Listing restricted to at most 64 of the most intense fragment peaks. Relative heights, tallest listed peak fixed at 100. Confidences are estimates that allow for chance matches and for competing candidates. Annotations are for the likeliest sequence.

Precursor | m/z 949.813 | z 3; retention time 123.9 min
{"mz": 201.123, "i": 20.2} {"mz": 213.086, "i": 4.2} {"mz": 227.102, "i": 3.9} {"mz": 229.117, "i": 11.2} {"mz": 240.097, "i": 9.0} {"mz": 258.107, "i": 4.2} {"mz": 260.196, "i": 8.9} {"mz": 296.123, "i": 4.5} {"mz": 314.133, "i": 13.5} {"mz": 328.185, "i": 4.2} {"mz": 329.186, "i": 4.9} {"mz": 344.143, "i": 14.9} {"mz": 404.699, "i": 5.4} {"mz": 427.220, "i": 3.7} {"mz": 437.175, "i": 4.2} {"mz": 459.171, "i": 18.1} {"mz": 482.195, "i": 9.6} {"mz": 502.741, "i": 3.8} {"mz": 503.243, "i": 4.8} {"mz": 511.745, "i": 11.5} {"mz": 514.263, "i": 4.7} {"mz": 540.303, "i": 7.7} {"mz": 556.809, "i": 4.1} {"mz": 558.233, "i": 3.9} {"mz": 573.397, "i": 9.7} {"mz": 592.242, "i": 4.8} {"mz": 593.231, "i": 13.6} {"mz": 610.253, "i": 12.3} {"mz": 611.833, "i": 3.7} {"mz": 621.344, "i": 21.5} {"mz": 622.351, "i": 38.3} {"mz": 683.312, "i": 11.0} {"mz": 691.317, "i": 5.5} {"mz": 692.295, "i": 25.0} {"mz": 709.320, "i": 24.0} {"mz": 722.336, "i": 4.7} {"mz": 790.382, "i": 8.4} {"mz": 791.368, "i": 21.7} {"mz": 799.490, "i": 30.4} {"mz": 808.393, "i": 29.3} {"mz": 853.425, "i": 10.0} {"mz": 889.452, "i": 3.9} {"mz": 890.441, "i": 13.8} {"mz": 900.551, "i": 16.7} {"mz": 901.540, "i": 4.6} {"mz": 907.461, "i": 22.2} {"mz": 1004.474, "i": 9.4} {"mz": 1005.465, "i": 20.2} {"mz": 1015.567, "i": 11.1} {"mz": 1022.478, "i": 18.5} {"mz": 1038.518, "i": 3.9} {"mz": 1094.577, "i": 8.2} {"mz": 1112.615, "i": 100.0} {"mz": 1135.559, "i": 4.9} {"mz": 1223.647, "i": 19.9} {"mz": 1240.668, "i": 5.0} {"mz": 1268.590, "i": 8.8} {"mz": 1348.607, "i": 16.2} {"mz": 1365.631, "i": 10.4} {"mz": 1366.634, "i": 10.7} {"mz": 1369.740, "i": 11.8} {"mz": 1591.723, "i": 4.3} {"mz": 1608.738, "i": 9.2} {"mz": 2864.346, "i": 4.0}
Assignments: 1112.615 = y10 | 799.490 = y7 | 808.393 = b7 | 692.295 = b6-NH3 | 709.320 = b6 | 907.461 = b8 | 791.368 = b7-NH3 | 201.123 = int(SL) | 1005.465 = b9-NH3 | 1223.647 = y11-NH3 | 1022.478 = b9 | 459.171 = int(DIDD) | 900.551 = y8 | 1348.607 = b12-NH3 | 344.143 = int(DID) | 890.441 = b8-NH3 | 593.231 = b5-NH3 | 314.133 = int(PDT) | 610.253 = b5 | 511.745 = b9++ | 229.117 = int(DI) | 1015.567 = y9 | 683.312 = b12++ | 1366.634 = b12 M+1 | 1365.631 = b12 | 573.397 = y5 | 482.195 = b4 | 1004.474 = b9-H2O | 240.097 = b2-H2O | 260.196 = y2 | 790.382 = b7-H2O | 540.303 = int(PESLL) | 691.317 = b6-H2O | 404.699 = b7++ | 1240.668 = y11 | 1135.559 = b10 | 592.242 = b5-H2O | 296.123 = int(PDT-H2O) | 213.086 = int(PD) | 328.185 = int(VDI) | 258.107 = b2 | 556.809 = y10++ | 889.452 = b8-H2O | 227.102 = int(PE) | 502.741 = b9-H2O++ | 611.833 = y11-H2O++ | 427.220 = int(PESL)
Candidate peptides:
1. QESHQVVVDIDDLEQPDTPESLLLK, 99%
PTMs: none
Molecular formula: C123H199N31O46
Calculated monoisotopic mass: 2846.4185 Da
Backbone bonds with an ion: 16 of 24
Order not shown by the fragments: Q1-E2, S3-H4, L13-E14, P19-E20, S21-L23, L24-K25

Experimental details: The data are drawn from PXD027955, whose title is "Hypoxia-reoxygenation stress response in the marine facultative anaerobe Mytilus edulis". Origin (species): Mytilus edulis. The sample: material: digestive gland mitochondria; extract: phosphoprotein enrichment; treatment: hypoxia-reoxygenation (10 min anoxia, 15 min reoxygenation). Digestion of the proteins employed trypsin. The peptides were measured on Q Exactive.